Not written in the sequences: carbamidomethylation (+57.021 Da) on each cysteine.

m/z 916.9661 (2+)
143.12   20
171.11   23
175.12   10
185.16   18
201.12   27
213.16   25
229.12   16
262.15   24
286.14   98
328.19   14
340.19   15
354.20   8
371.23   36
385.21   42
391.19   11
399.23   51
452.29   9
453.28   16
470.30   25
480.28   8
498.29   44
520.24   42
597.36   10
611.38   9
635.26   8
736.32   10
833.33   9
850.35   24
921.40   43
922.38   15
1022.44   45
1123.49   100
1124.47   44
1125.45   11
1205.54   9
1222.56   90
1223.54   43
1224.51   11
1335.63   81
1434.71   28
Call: GLDIVIVTTANTDEESR [99%]
Mods: none | Elemental formula: C76H129N21O31 | Calculated monoisotopic mass: 1831.9163 Da | Mass error: +0.7 ppm | Intensity explained: 79% | Bonds covered: 15 of 16 | Protein: Large ribosomal subunit protein uL5 (rplE, Q04MM4) | Protein positions: 152-168 | Precursor neutral mass: 1831.918 Da
Identified fragments:
mz,ion
143.12,a2
171.11,b2
175.12,y1
201.12,int(VT)
213.16,int(IV)
229.12,int(LD)
262.15,y2
286.14,b3
328.19,int(DIV)
371.23,a4
391.19,y3
399.23,b4
470.30,a5
480.28,b5-H2O
498.29,b5
520.24,y4
611.38,b6
635.26,y5
736.32,y6
833.33,y7-NH3
850.35,y7
921.40,y8
1022.44,y9
1123.49,y10
1205.54,y11-NH3
1222.56,y11
1335.63,y12
1434.71,y13

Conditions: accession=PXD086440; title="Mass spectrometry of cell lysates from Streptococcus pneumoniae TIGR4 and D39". Species in the dataset: Streptococcus pneumoniae TIGR4 and Streptococcus pneumoniae D39. Conditions of this sample: strain: TIGR4; genotype: wild type; material: cell lysate; extract: size-exclusion fractions 4-5, >10 kDa, SDS-PAGE band. Digestion: trypsin. What were the spectra measured on? Q Exactive HF.